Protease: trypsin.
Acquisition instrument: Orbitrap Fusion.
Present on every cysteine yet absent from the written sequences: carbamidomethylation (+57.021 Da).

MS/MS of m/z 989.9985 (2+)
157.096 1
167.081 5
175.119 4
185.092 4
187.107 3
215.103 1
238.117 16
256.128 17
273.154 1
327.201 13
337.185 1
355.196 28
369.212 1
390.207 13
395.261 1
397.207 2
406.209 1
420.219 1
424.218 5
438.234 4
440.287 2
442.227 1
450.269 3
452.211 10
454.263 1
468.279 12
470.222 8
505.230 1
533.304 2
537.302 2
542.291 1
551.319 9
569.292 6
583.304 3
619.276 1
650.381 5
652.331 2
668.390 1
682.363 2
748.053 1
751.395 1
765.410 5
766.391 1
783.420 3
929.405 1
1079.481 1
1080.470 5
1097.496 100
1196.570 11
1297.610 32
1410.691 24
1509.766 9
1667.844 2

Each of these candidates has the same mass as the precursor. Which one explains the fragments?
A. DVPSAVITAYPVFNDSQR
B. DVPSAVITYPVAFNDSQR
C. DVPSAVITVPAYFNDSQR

Best fit: C
Matched b and y ion counts: 14 for A, 14 for B and 16 for C.

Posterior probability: 99%
Matched peaks: 175.119 [y_1] | 390.207 [y_3] | 505.230 [y_4] | 619.276 [y_5] | 929.405 [y_7] | 1097.496 [y_9] | 1196.570 [y_10] | 1297.610 [y_11] | 1410.691 [y_12] | 1509.766 [y_13] | 1667.844 [y_15] | 215.103 [b_2] | 470.222 [b_5] | 569.292 [b_6] | 682.363 [b_7] | 783.420 [b_8] | 1079.481 [y_9-H2O] | 1080.470 [y_9-NH3] | 452.211 [b_5-H2O] | 765.410 [b_8-H2O] | 187.107 [a_2] | 442.227 [a_5] | 157.096 [int. PS-CO] | 167.081 [int. PS-H2O] | 185.092 [int. PS] | 238.117 [int. PSA-H2O] | 256.128 [int. PSA] | 355.196 [int. VPSA] | 369.212 [int. TVPA] | 468.279 [int. PSAVI]